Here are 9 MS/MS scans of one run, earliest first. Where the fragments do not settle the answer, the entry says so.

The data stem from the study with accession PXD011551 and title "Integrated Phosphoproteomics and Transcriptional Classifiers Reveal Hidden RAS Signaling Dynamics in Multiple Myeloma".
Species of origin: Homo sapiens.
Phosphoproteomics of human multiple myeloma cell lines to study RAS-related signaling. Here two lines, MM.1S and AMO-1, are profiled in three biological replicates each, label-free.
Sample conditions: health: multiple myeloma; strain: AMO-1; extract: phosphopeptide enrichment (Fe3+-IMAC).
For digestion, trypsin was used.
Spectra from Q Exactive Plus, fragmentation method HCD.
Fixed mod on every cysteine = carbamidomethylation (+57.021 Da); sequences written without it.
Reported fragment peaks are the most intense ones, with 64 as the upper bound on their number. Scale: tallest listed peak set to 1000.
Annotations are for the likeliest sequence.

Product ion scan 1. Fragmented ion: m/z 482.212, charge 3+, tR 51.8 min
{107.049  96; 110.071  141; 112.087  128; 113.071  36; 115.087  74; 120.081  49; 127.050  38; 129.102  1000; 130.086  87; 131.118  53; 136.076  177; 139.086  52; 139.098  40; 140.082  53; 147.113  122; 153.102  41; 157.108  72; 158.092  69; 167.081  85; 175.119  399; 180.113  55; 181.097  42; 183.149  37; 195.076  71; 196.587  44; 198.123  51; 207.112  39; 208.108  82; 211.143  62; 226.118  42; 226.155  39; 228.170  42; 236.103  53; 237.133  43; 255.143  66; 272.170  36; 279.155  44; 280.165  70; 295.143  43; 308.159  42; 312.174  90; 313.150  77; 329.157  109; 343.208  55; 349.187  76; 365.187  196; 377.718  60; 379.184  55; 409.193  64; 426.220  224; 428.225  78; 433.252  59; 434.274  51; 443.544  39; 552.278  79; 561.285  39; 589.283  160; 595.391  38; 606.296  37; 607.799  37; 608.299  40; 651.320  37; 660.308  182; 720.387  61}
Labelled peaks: 175.119 -> y1 +R, 312.174 -> y2 +H, 426.220 -> y3 +N, 589.283 -> y4 +Y, 295.143 -> y4++, 329.157 -> b3 +GDR, 428.225 -> b4 +V, 157.108 -> y1-H2O, 158.092 -> y1-NH3, 409.193 -> y3-NH3, 660.308 -> b6-H3PO4, 379.184 -> b7-H3PO4++, 110.071 -> immonium H, 112.087 -> immonium R-NH3, 136.076 -> immonium Y
Peptide: GDRVYS[Phospho]PYNHR selected as M+1 (prob. 0.95)
Modifications: phosphorylation on S6
Molecular formula: C59H87N20O21P
Bond coverage: 6 of 10
Protein's organism: Homo sapiens

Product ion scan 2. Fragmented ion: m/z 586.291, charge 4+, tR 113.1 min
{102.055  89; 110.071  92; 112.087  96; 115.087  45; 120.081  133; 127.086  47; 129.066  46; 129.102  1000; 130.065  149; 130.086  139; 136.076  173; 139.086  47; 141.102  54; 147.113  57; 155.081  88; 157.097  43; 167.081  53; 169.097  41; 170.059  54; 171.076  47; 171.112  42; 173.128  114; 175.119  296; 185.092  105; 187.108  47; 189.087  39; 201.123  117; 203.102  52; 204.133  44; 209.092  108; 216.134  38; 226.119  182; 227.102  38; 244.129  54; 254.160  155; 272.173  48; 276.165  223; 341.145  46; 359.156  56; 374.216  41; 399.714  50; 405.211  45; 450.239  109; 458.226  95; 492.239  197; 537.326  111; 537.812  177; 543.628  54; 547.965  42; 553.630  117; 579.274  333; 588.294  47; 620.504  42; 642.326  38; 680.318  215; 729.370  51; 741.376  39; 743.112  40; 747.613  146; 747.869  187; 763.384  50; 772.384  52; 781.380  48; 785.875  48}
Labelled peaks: 175.119 -> y1 +R, 276.165 -> y2 +T, 405.211 -> y3 +E, 492.239 -> y4 +S, 579.274 -> y5 +S, 680.318 -> y6 +T, 781.380 -> y7 +T, 244.129 -> b2 +DK, 359.156 -> b3 +D, 458.226 -> b4 +V, 588.294 -> b17+++, 226.119 -> b2-H2O, 227.102 -> b2-NH3, 341.145 -> b3-H2O, 171.076 -> b3-H2O++, 741.376 -> b7-H3PO4, 772.384 -> b15-NH3++, 216.134 -> a2, 102.055 -> immonium E, 112.087 -> immonium R-NH3
Peptide: DKDVTLS[Phospho]PVKAGPATTTSSETR selected as M+1 (prob. 0.80) or DKDVT[Phospho]LSPVKAGPATTTSSETR selected as M+1 (prob. 0.10)
These differ only in where the modification sits.
Protein's organism: Homo sapiens

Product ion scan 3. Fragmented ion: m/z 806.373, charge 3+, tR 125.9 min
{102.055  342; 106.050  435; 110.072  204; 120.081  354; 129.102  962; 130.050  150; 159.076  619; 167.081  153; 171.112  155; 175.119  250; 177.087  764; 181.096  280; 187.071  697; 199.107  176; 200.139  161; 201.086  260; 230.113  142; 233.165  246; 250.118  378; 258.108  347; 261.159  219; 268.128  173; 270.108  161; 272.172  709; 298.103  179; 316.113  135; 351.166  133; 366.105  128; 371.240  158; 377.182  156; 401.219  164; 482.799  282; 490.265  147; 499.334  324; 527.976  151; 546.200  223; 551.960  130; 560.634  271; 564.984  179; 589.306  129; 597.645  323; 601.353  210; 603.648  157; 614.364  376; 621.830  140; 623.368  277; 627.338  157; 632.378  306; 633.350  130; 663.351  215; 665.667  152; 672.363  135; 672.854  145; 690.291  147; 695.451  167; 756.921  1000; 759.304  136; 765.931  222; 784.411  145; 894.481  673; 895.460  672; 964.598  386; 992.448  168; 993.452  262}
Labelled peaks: 106.050 -> y1 +S, 177.087 -> y2 +A, 690.291 -> y7, 371.240 -> b3 +ITR, 499.334 -> b4 +K, 695.451 -> b6 +PV, 159.076 -> y2-H2O, 964.598 -> b9-H3PO4, 482.799 -> b9-H3PO4++, 621.830 -> b11-H2O++, 632.378 -> b12-H3PO4++, 672.363 -> b12-H2O++, 672.854 -> b12-NH3++, 258.108 -> internal-GEA, 298.103 -> internal-EGE-H2O, 316.113 -> internal-EGE, 366.105 -> internal-S[Phospho]PT, 102.055 -> immonium E
Peptide: ITRKPVTVS[Phospho]PTTPTS[Phospho]PTEGEAS selected as M+1 (prob. 0.40) or ITRKPVTVS[Phospho]PTT[Phospho]PTSPTEGEAS selected as M+1 (prob. 0.20) or ITRKPVTVS[Phospho]PT[Phospho]TPTSPTEGEAS selected as M+1 (prob. 0.15) or ITRKPVTVS[Phospho]PTTPT[Phospho]SPTEGEAS selected as M+1 (prob. 0.05) or something else (prob. 0.20)
These differ only in where the modification sits.
Protein's organism: Homo sapiens

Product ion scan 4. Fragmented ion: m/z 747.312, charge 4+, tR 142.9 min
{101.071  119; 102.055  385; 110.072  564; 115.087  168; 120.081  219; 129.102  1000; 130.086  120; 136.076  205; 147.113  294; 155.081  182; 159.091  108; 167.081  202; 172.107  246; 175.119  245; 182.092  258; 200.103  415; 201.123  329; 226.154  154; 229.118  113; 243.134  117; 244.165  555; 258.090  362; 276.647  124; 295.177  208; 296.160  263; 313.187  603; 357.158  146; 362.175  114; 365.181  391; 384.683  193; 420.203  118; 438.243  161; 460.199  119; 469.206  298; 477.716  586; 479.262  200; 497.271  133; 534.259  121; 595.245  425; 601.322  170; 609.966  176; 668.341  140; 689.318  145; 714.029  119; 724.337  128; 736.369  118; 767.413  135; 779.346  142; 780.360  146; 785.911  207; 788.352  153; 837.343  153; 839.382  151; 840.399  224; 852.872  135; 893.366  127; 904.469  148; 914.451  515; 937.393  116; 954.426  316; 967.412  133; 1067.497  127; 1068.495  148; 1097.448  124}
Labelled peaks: 147.113 -> y1 +K, 244.165 -> y2 +P, 595.245 -> y5 +PSS[Phospho], 438.243 -> b4, 276.647 -> b5++ +N, 384.683 -> b7++ +SE, 420.203 -> b8++ +A, 954.426 -> b9 +D, 477.716 -> b9++, 1067.497 -> b10 +L, 534.259 -> b10++, 129.102 -> y1-H2O, 130.086 -> y1-NH3, 226.154 -> y2-H2O, 313.187 -> y3-H3PO4, 497.271 -> y5-H3PO4, 967.412 -> y16-H3PO4++, 937.393 -> b9-NH3, 469.206 -> b9-NH3++, 102.055 -> immonium E, 110.072 -> immonium H, 120.081 -> immonium F, 1068.495 -> b10 isotope
Peptide: KTAHNSEADLEES[Phospho]FNEHELEPSS[Phospho]PK selected as M+1 (prob. 0.85) or something else (prob. 0.15)
Modifications: phosphorylation on S13 and phosphorylation on S23
Molecular formula: C119H183N33O53P2
Bond coverage: 9 of 24
Protein's organism: Homo sapiens

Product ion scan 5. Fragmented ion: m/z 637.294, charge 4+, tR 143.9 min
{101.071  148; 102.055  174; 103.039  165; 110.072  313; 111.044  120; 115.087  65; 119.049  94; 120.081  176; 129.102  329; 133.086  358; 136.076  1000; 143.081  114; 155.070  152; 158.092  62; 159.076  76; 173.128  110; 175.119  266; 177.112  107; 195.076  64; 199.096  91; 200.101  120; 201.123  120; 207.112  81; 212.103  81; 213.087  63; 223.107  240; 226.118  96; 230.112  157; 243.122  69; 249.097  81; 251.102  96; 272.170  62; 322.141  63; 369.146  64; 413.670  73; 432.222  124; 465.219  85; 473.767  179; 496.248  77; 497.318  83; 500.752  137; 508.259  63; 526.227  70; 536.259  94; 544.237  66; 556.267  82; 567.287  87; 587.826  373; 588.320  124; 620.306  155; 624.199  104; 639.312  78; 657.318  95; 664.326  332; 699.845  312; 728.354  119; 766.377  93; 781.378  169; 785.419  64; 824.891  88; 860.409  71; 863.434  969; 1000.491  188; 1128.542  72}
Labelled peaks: 175.119 -> y1 +R, 496.248 -> y4 +ASY, 567.287 -> y5 +A, 766.377 -> y7 +QA, 863.434 -> y8 +P, 432.222 -> y8++, 1000.491 -> y9 +H, 500.752 -> y9++, 1128.542 -> y10 +Q, 664.326 -> y12++ +AQ, 699.845 -> y13++ +A, 781.378 -> y14++ +Y, 824.891 -> y15++ +S, 860.409 -> y16++ +A, 230.112 -> b2 +TQ, 158.092 -> y1-NH3, 556.267 -> y10-NH3++, 212.103 -> b2-H2O, 213.087 -> b2-NH3, 544.237 -> b6-H3PO4, 624.199 -> b6-H2O, 657.318 -> b7-H3PO4, 728.354 -> b8-H3PO4, 115.087 -> internal-AA-CO, 143.081 -> internal-AA, 159.076 -> internal-AS, 173.128 -> internal-SL-CO, 200.101 -> internal-AQ, 201.123 -> internal-SL, 223.107 -> internal-SY-CO, 226.118 -> internal-PQ, 251.102 -> internal-SY, 322.141 -> internal-ASY, 465.219 -> internal-AQQH, 101.071 -> immonium Q, 110.072 -> immonium H, 136.076 -> immonium Y
Peptide: TQSS[Phospho]ASLAASYAAQQHPQAAASYR selected as M+1 (prob. 0.40) or TQS[Phospho]SASLAASYAAQQHPQAAASYR selected as M+1 (prob. 0.30) or TQSSAS[Phospho]LAASYAAQQHPQAAASYR selected as M+1 (prob. 0.25)
These differ only in where the modification sits.
Protein's organism: Homo sapiens

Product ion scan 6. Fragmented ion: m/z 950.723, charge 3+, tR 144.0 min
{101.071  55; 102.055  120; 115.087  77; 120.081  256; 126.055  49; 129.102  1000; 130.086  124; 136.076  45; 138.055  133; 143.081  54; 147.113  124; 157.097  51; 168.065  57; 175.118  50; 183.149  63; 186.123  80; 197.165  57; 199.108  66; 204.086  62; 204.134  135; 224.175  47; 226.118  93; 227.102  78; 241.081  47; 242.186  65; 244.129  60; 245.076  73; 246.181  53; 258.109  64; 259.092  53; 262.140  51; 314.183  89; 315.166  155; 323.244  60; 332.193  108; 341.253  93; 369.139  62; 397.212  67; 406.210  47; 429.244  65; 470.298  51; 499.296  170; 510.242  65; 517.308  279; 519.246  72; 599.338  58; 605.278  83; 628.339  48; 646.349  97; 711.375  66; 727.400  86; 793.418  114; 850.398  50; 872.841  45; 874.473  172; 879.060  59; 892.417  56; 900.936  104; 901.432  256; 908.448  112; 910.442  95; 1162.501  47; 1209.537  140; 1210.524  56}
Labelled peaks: 147.113 -> y1 +K, 204.134 -> y2 +G, 332.193 -> y3 +Q, 517.308 -> y5 +GK, 646.349 -> y6 +E, 793.418 -> y7 +F, 397.212 -> y7++, 908.448 -> y8 +D, 519.246 -> y9++ +E, 1209.537 -> y11 +GD, 605.278 -> y11++, 242.186 -> b2 +KL, 341.253 -> b3 +V, 470.298 -> b4 +E, 599.338 -> b5 +E, 727.400 -> b6 +Q, 874.473 -> b7 +F, 129.102 -> y1-H2O, 130.086 -> y1-NH3, 186.123 -> y2-H2O, 314.183 -> y3-H2O, 315.166 -> y3-NH3, 628.339 -> y6-H2O, 510.242 -> y9-H2O++, 224.175 -> b2-H2O, 323.244 -> b3-H2O, 241.081 -> internal-EE-H2O, 245.076 -> internal-DE, 258.109 -> internal-EQ, 259.092 -> internal-EE, 101.071 -> immonium Q, 102.055 -> immonium E, 120.081 -> immonium F
Peptide: KLVEEQFSSS[Phospho]S[Phospho]EEGDEDFEGKQGK selected as M+1 (prob. 0.20) or KLVEEQFS[Phospho]SSS[Phospho]EEGDEDFEGKQGK selected as M+1 (prob. 0.20) or KLVEEQFSS[Phospho]S[Phospho]SEEGDEDFEGKQGK selected as M+1 (prob. 0.15) or KLVEEQFSS[Phospho]SS[Phospho]EEGDEDFEGKQGK selected as M+1 (prob. 0.15) or something else (prob. 0.30)
These differ only in where the modification sits.

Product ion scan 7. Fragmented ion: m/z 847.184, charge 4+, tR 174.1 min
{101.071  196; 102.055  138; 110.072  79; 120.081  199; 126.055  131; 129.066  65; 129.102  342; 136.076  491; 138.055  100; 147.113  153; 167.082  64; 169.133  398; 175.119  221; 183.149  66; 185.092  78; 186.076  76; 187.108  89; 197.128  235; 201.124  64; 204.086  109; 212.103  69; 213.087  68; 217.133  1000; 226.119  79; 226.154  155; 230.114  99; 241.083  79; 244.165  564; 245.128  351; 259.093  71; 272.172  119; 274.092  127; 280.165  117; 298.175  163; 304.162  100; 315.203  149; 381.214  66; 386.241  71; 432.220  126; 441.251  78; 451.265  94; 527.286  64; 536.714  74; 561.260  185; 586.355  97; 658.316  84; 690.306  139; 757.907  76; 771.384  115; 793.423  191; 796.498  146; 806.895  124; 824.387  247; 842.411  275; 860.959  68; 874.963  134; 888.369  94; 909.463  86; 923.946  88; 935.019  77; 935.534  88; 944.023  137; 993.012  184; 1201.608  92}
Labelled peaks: 147.113 -> y1 +K, 244.165 -> y2 +P, 315.203 -> y3 +A, 386.241 -> y4 +A, 586.355 -> y6 +SL, 796.498 -> y8 +PI, 993.012 -> y18++, 245.128 -> b2 +PF, 441.251 -> b4 +PV, 129.102 -> y1-H2O, 226.154 -> y2-H2O, 298.175 -> y3-NH3, 944.023 -> y18-H3PO4++, 217.133 -> a2, 169.133 -> internal-PV-CO, 197.128 -> internal-PV, 201.124 -> internal-VT, 212.103 -> internal-TQ-H2O, 226.119 -> internal-QP, 230.114 -> internal-TQ, 451.265 -> internal-PPQK, 527.286 -> internal-PVTTQ, 101.071 -> immonium Q, 110.072 -> immonium H, 120.081 -> immonium F, 136.076 -> immonium Y
Peptide: PFPVTTQGSQQTQPPQKHYGITS[Phospho]PISLAAPK selected as M+1 (prob. 0.65) or PFPVTTQGSQQTQPPQKHYGIT[Phospho]SPISLAAPK selected as M+1 (prob. 0.15) or PFPVTTQGSQQTQPPQKHY[Phospho]GITSPISLAAPK selected as M+1 (prob. 0.05)
These differ only in where the modification sits.
Protein's organism: Homo sapiens

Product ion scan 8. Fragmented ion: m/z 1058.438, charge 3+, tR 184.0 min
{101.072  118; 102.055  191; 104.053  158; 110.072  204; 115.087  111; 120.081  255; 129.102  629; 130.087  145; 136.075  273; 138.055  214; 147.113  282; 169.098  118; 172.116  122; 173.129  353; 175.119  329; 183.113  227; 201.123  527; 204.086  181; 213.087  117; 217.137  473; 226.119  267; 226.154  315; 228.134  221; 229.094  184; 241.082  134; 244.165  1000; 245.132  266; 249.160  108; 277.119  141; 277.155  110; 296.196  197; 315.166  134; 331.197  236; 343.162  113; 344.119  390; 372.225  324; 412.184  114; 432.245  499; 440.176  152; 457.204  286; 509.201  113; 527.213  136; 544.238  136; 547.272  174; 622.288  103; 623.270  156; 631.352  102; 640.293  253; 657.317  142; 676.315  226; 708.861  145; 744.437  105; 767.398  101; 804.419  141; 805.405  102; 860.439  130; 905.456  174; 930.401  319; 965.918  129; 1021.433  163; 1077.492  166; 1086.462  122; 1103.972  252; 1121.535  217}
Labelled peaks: 147.113 -> y1 +K, 244.165 -> y2 +P, 331.197 -> y3 +S, 432.245 -> y4 +T, 547.272 -> y5 +D, 676.315 -> y6 +E, 905.456 -> y8 +TK, 1121.535 -> y10 +SE, 201.123 -> b2 +LS, 657.317 -> b6, 129.102 -> y1-H2O, 130.087 -> y1-NH3, 226.154 -> y2-H2O, 183.113 -> b2-H2O, 296.196 -> b3-H2O, 640.293 -> b6-NH3, 173.129 -> a2, 315.166 -> internal-SLN, 343.162 -> internal-NDI, 344.119 -> internal-NND, 457.204 -> internal-LNND, 101.072 -> immonium Q, 102.055 -> immonium E, 120.081 -> immonium F
Peptide: LSLNNDIFEANS[Phospho]DS[Phospho]DQQSETKEDTSPK selected as M+1 (prob. 0.75) or LSLNNDIFEANSDS[Phospho]DQQS[Phospho]ETKEDTSPK selected as M+1 (prob. 0.05) or something else (prob. 0.20)
These differ only in where the modification sits.

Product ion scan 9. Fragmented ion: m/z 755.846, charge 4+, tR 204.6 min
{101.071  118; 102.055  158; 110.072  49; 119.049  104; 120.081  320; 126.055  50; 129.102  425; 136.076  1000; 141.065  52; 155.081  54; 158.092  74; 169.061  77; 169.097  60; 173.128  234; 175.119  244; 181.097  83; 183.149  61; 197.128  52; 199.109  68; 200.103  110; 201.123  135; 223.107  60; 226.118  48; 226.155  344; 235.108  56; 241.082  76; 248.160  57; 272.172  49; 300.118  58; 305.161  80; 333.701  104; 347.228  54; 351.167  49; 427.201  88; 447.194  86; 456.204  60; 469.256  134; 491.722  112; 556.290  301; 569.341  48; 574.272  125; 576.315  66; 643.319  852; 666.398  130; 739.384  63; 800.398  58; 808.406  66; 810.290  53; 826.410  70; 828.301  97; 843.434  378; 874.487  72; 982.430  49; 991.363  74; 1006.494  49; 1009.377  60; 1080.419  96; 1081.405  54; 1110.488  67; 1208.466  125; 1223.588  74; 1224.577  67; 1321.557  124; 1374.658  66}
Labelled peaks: 175.119 -> y1 +R, 469.256 -> y3 +FF, 556.290 -> y4 +S, 643.319 -> y5 +S, 843.434 -> y7 +SL, 1006.494 -> y8 +Y, 1009.377 -> b8, 1080.419 -> b9 +A, 1208.466 -> b10 +Q, 1321.557 -> b11 +L, 158.092 -> y1-NH3, 305.161 -> y2-NH3, 739.384 -> y6-NH3, 826.410 -> y7-NH3, 1374.658 -> y12-H3PO4, 427.201 -> b4-H3PO4, 574.272 -> b5-H3PO4, 828.301 -> b7-H2O, 991.363 -> b8-H2O, 456.204 -> b8-H3PO4++, 982.430 -> b9-H3PO4, 491.722 -> b9-H3PO4++, 1110.488 -> b10-H3PO4, 1223.588 -> b11-H3PO4, 173.128 -> internal-SL-CO, 181.097 -> internal-PT-H2O, 199.109 -> internal-PT, 200.103 -> internal-AQ, 201.123 -> internal-SL, 226.155 -> internal-PK, 235.108 -> internal-SF, 101.071 -> immonium Q, 120.081 -> immonium F, 136.076 -> immonium Y
Peptide: S[Phospho]RNSFSSYAQLPKPTS[Phospho]TYSLSSFFR selected as M+2 (prob. 0.25) or SRNS[Phospho]FSSYAQLPKPTS[Phospho]TYSLSSFFR selected as M+2 (prob. 0.20) or S[Phospho]RNSFSSYAQLPKPT[Phospho]STYSLSSFFR selected as M+2 (prob. 0.15) or SRNS[Phospho]FSSYAQLPKPT[Phospho]STYSLSSFFR selected as M+2 (prob. 0.15) or something else (prob. 0.25)
These differ only in where the modification sits.